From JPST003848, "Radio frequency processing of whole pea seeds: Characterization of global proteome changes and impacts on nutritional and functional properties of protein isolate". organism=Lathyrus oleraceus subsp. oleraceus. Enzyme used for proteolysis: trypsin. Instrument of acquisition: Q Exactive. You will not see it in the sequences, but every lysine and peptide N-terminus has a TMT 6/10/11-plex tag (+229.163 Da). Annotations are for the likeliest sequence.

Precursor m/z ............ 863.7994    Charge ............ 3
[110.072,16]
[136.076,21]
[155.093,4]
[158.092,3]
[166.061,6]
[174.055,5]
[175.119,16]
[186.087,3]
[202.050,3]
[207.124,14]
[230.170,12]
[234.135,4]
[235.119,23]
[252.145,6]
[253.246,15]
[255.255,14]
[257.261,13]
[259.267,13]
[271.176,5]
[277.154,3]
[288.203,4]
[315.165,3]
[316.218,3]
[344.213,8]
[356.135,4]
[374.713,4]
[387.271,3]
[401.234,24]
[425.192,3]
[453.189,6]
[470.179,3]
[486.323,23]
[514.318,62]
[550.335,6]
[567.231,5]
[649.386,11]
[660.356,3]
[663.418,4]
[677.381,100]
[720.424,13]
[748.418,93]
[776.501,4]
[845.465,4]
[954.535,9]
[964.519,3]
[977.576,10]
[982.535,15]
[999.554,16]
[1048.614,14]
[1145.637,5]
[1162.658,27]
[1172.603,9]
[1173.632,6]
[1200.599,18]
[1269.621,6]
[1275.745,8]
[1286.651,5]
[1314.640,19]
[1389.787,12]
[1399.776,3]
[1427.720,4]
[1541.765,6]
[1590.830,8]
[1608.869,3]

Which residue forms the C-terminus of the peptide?
R (arginine).

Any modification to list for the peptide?
Yes, namely dioxidation on W8.

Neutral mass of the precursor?
Neutral mass: 2588.376 Da; formula: (m/z − 1.00728) × 3.

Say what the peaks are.
175.12 (y1) | 288.20 (y2) | 387.27 (y3) | 550.34 (y4) | 663.42 (y5) | 776.50 (y6) | 977.58 (y8) | 1048.61 (y9) | 1162.66 (y10) | 1275.75 (y11) | 1389.79 (y12) | 344.21 (b1) | 401.23 (b2) | 514.32 (b3) | 677.38 (b4) | 748.42 (b5) | 845.47 (b6) | 982.54 (b7) | 1200.60 (b8) | 1314.64 (b9) | 1427.72 (b10) | 1541.77 (b11) | 158.09 (y1-NH3) | 271.18 (y2-NH3) | 1145.64 (y10-NH3) | 1590.83 (y13-NH3) | 660.36 (b4-NH3) | 964.52 (b7-H2O) | 316.22 (a1) | 486.32 (a3) | 649.39 (a4) | 720.42 (a5) | 954.54 (a7) | 1172.60 (a8) | 1286.65 (a9) | 186.09 (int NA) | 207.12 (int PH-CO) | 235.12 (int PH) | 277.15 (int IY) | 315.17 (int NSL) | 356.14 (int HW[Dioxidation]) | 453.19 (int PHW[Dioxidation]) | 470.18 (int HW[Dioxidation]N) | 567.23 (int PHW[Dioxidation]N) | 110.07 (imm(H)) | 136.08 (imm(Y)) | 230.17 (tag ion)

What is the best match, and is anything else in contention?
1) NGIYAPHW[Dioxidation]NINANSLLYVIR: probable, 90%

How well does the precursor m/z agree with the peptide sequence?
The expected m/z is 863.7974, making the error +2.4 ppm.

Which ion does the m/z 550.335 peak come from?
m/z 550.335, ion y4, the last 4 residues (YVIR), charge 1+.

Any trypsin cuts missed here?
Zero missed sites.

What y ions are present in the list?
y1, y2, y3, y4, y5, y6, y8, y9, y10, y11 and y12.